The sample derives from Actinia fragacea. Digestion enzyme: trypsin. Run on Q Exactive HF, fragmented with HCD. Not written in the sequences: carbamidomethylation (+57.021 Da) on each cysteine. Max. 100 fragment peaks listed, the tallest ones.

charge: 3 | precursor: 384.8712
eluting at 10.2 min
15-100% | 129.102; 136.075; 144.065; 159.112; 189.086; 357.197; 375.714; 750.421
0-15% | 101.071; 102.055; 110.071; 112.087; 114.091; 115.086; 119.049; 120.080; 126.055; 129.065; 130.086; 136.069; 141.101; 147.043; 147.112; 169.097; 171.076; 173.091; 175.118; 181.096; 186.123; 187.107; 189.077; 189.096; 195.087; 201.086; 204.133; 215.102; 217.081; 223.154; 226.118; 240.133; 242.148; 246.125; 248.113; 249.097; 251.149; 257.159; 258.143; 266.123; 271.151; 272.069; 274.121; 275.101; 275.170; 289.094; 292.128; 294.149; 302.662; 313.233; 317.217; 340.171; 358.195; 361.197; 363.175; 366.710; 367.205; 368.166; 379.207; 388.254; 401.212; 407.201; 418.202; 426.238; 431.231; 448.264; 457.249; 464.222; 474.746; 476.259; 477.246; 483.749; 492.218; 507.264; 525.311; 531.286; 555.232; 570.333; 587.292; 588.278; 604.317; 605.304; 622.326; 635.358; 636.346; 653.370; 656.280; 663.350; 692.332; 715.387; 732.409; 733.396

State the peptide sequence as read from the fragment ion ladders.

The precursor is at m/z 384.8712, its charge is 3+, and its neutral mass is 1151.592 Da.

y series, reading in from the C-terminus, initial value water plus a proton (19.018):
y1 147.112: +128.094 = K
y2 275.170: +128.058 = Q
y3 388.254: +113.084 = L/I
y4 525.311: +137.057 = H
y5 653.370: +128.059 = Q
y6 750.421: +97.051 = P
How far from the last y ion to MH+? 402.18 = a gap (residues unknown)

So far the sequence reads <gap 402.18>PQHLQK, with masses in place of the unread parts. L stands for leucine or isoleucine, which have the same mass.

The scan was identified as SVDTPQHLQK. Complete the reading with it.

- SVDT: calculated 402.175, observed 402.18
Total: 1151.593 Da calculated, 1151.592 Da from the precursor.

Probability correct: 99%
Peak assignments: {"imm. Q": 101.071, "imm. H": 110.071, "y1-H2O": 129.102, "y1-NH3": 130.086, "y1": 147.112, "a2": 159.112, "b2-H2O": 169.097, "b2": 187.107, "y2-H2O": 257.159, "y2-NH3": 258.143, "y2": 275.170, "int. PQH": 363.175, "y6-NH3^2": 367.205, "y6^2": 375.714, "int. QHL": 379.207, "y3": 388.254, "y7^2": 426.238, "int. TPQH": 464.222, "y8-H2O^2": 474.746, "int. PQHL": 476.259, "y8^2": 483.749, "int. QHLQ": 507.264, "y4": 525.311, "int. PQHLQ": 604.317, "y5-NH3": 636.346, "y5": 653.370, "y6-NH3": 733.396, "y6": 750.421}